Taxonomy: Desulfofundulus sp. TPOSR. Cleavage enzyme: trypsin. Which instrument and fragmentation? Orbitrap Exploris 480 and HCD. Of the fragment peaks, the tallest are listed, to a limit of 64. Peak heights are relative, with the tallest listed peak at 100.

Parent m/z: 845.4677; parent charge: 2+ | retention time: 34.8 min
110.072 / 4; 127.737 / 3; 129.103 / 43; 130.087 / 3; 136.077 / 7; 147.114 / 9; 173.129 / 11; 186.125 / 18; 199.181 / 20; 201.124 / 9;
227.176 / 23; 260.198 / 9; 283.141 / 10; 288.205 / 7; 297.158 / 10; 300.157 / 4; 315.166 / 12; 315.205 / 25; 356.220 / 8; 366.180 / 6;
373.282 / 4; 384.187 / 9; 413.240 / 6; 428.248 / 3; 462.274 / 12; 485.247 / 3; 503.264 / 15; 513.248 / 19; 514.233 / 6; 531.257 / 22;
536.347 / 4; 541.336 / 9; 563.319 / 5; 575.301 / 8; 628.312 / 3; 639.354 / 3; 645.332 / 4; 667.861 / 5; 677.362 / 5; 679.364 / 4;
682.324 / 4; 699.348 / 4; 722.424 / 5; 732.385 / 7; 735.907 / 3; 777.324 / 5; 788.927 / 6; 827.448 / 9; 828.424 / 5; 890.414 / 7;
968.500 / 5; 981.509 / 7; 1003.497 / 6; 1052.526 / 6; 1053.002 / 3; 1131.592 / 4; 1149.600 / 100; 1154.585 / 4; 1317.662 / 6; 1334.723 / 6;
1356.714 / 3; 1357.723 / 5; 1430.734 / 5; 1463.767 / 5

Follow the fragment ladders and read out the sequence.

Taking the precursor at m/z 845.4677 with its charge of 2+, we get a neutral mass of 1688.921 Da.

The y-ion series, read from the C-terminus, with a start of 19.018 (water plus a proton):
y1 147.114: +128.096 = K
y2 260.198: +113.084 = L/I
y3 373.282: +113.084 = L/I
y4 536.347: +163.065 = Y
y5 722.424: +186.077 = W
y(n) 981.509: +259.085 = a gap, perhaps M + Q
y(n) 1149.600: +168.091 = a gap, perhaps A + P
y(n) 1334.723: +185.123 = a gap, perhaps G + K
y(n) 1463.767: +129.044 = E
The whole peptide (MH+) lies 226.16 above the last y ion, matching a mass that would fit L/I + L/I

The b-ion series, read from the N-terminus, with a start of 1.007 (one proton):
b2 227.176: +226.169 = a mass that would fit L/I + L/I
b3 356.220: +129.044 = E
b4 413.240: +57.020 = G
b5 541.336: +128.096 = K
b(n) 968.500: +427.164 = a stretch of undetermined residues
b(n) 1154.585: +186.085 = W
b(n) 1317.662: +163.077 = Y
b(n) 1430.734: +113.072 = L/I
From the last b ion to the whole peptide (MH+ - H2O): 241.18 = a gap, perhaps K + L/I

Combined: <226.169>EGK<168.091><259.085>WYLLK. These steps give only the mass of each gap. Any L could be I.

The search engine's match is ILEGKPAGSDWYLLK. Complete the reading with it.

IL accounts for the 226.169 gap (calc. 226.168).
PA accounts for the 168.091 gap (calc. 168.090).
GSD accounts for the 259.085 gap (calc. 259.080).
Whole peptide: calculated 1688.914 Da, measured 1688.921.

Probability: 0.99
Fragment annotation: 129.103 y1-18, 130.087 y1-17, 136.077 immonium Y, 147.114 y1, 186.125 internal GK, 199.181 a2, 227.176 b2, 260.198 y2, 297.158 internal EGK-18, 300.157 internal LEG, 315.166 internal EGK, 356.220 b3, 373.282 y3, 413.240 b4, 536.347 y4, 541.336 b5, 575.301 y10^2, 639.354 y11^2, 667.861 y12^2, 722.424 y5, 732.385 y13^2, 788.927 y14^2, 968.500 b10, 981.509 y8, 1131.592 y10-18, 1149.600 y10, 1154.585 b11, 1317.662 b12, 1334.723 y12, 1430.734 b13, 1463.767 y13